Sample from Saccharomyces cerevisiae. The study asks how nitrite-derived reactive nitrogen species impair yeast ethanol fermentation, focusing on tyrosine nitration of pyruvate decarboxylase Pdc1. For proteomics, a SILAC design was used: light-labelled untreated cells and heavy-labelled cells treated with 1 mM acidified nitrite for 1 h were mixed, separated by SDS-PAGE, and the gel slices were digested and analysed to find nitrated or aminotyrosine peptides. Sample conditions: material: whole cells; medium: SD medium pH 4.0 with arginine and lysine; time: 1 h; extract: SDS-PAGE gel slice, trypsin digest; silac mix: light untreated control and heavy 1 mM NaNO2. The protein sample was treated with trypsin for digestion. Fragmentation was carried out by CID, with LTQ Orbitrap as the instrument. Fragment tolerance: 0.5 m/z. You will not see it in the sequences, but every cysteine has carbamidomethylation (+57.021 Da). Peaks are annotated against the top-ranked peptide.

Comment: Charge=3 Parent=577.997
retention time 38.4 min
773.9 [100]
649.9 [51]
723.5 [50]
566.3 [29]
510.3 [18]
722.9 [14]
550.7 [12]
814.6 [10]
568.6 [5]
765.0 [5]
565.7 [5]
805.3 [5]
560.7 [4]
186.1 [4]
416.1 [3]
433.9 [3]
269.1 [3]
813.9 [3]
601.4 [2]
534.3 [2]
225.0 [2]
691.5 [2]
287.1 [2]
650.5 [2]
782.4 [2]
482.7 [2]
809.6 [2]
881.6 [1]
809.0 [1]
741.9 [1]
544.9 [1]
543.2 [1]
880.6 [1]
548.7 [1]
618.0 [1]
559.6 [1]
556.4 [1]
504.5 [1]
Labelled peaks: y10 2+ 601.4; y11 2+ 649.9; y12 2+ 723.5; y13 2+ 773.9; b2 186.1; y13-H2O 2+ 765.0; y13-H2O 3+ 510.3; b3-H2O 269.1; b4-H2O 416.1
ID: NATFPGVQM(ox)K(+4)FVLQK(+4)
Reliability: strong
Calculated monoisotopic mass: 1730.9629 Da
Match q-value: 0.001
Protein match: Pyruvate decarboxylase isozyme 1 (PDC1, P06169)
Position in protein: 318-332
Organism: Saccharomyces cerevisiae
Residues the ladder does not order: N1-A2, G6-K15